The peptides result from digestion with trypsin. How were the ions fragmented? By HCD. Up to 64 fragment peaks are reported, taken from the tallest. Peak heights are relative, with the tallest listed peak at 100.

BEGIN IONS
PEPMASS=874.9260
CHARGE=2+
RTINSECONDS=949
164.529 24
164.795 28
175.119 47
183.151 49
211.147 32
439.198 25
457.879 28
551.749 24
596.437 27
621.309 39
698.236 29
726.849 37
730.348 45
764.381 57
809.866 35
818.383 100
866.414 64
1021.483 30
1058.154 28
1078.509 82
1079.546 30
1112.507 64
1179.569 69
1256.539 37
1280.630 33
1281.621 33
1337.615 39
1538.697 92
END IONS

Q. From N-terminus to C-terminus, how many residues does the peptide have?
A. Peptide length = 18 residues.

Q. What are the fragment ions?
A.
m/z 175.119: y1
m/z 183.151: a2
m/z 211.147: b2
m/z 764.381: y8
m/z 809.866: y17-NH3++
m/z 818.383: y17++
m/z 866.414: prec-NH3++
m/z 1021.483: y10
m/z 1078.509: y11
m/z 1112.507: b12-NH3
m/z 1179.569: y12
m/z 1280.630: y13
m/z 1337.615: y14
m/z 1538.697: y16

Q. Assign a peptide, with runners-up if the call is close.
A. LPSNGTTGEQGSSTGTVR - secure

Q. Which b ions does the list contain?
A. b2.